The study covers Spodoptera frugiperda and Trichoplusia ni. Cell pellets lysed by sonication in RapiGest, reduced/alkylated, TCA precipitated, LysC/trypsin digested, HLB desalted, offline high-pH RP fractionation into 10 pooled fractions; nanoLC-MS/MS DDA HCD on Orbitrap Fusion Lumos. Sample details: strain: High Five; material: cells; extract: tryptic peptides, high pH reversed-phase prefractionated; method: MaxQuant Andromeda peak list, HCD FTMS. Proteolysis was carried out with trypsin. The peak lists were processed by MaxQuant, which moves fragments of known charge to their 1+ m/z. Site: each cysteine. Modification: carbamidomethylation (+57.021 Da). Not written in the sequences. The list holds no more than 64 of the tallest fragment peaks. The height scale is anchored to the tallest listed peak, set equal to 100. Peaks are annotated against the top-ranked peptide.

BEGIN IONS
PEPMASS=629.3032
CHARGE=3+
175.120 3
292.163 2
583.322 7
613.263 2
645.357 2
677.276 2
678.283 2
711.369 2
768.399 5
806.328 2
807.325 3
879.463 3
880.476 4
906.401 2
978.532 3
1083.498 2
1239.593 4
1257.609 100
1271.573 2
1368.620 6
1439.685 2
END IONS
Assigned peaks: 583.32 y7, 292.16 y7²⁺, 711.37 y9, 768.40 y10, 1439.69 y19
Top candidate: GGAGGFPGFGGAGGAGGAPGAGGPK
Confidence: uncertain, 60%
Lower-ranked matches: anything else (uncertain, 40%)